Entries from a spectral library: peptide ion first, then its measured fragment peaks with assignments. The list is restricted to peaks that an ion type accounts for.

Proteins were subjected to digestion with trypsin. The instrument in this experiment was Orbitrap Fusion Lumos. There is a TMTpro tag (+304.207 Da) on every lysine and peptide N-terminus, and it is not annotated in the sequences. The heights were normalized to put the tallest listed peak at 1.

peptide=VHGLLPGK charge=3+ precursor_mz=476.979
(110.071,0.32) imm. H|(271.175,0.41) b2++|(299.686,1.00) b3++|(303.201,0.30) y3++|(305.215,0.11) whole tag
(356.228,0.24) b4++|(404.284,0.29) b1|(451.321,0.22) y1|(508.342,0.32) y2|(541.342,0.07) b2
(598.363,0.19) b3|(605.395,0.53) y3|(683.450,0.06) a4|(711.448,0.13) b4|(718.478,0.03) y4
Assignment confidence: 99%

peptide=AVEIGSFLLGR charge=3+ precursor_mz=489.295
(120.081,0.13) imm. F|(158.092,0.03) y1-NH3|(175.119,0.06) y1|(207.112,0.05) int(SF-CO)|(215.114,0.05) y2-NH3
(232.140,0.10) y2|(233.165,0.04) int(FL-CO)|(235.108,0.02) int(SF)|(261.159,0.02) int(FL)|(274.118,0.05) int(GSF-H2O)
(292.128,0.04) int(GSF)|(305.215,0.03) whole tag|(328.197,0.05) y3-NH3|(345.224,0.27) y3|(348.257,0.06) a1
(376.252,0.33) b1|(405.214,0.03) int(IGSF)|(447.325,0.04) a2|(458.308,0.32) y4|(475.320,0.45) b2
(576.368,0.12) a3|(604.362,1.00) b3|(689.453,0.02) a4|(692.409,0.17) y6|(699.438,0.01) b4-H2O
(717.448,0.05) b4|(731.419,0.10) y7-H2O|(749.429,0.55) y7|(774.467,0.06) b5|(843.490,0.09) b6-H2O
(861.499,0.04) b6|(862.514,0.08) y8
Assignment confidence: 99%

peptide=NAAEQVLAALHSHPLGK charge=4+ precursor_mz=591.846
(110.071,0.10) imm. H|(225.097,0.10) int(HS)|(240.097,0.11) int(EQ-H2O)|(258.108,0.08) int(EQ)|(359.742,0.18) y4++
(393.224,0.06) int(AALH)|(419.258,0.20) b1|(451.320,0.08) y1|(462.300,0.07) a2|(490.294,0.77) b2
(508.341,0.42) y2|(540.316,0.23) y7++|(561.331,0.99) b3|(596.858,0.13) y8++|(621.425,0.16) y3
(632.377,0.22) y9++|(667.896,0.51) y10++|(690.373,0.58) b4|(715.433,0.06) y11-H2O++|(718.477,1.00) y4
(724.437,0.43) y11++|(773.972,0.17) y12++|(790.435,0.06) a5|(818.431,0.73) b5|(829.482,0.06) y13-NH3++
(855.538,0.13) y5|(917.500,0.17) b6|(942.567,0.15) y6
Assignment confidence: 99%

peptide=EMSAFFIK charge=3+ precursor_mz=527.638
(120.080,0.99) imm. F|(305.214,0.11) whole tag|(434.257,0.16) b1|(451.319,1.00) y1|(564.402,0.60) y2
(565.299,0.10) b2|(634.318,0.14) b3-H2O|(652.330,0.41) b3|(705.354,0.09) b4-H2O|(711.471,0.16) y3
(723.365,0.84) b4|(842.440,0.14) a5|(870.432,0.51) b5|(1017.495,0.10) b6
Assignment confidence: 99%

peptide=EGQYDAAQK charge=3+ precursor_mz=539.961
(136.076,0.36) imm. Y|(186.087,0.04) int(GQ)|(279.097,0.23) int(YD)|(281.680,0.08) y2-NH3++|(305.215,0.07) whole tag
(350.135,0.04) int(YDA)|(434.258,0.28) b1|(451.321,0.62) y1|(473.270,0.03) b2-H2O|(491.279,0.17) b2
(561.365,0.09) y2-H2O|(562.352,0.23) y2-NH3|(579.378,0.29) y2|(591.343,0.12) a3|(601.325,0.05) b3-H2O
(619.337,1.00) b3|(633.389,0.04) y3-NH3|(650.415,0.15) y3|(721.451,0.05) y4|(754.408,0.03) a4
(765.373,0.04) b4-NH3|(782.402,0.05) b4|(897.427,0.33) b5|(968.467,0.09) b6|(1039.503,0.03) b7
Assignment confidence: 99%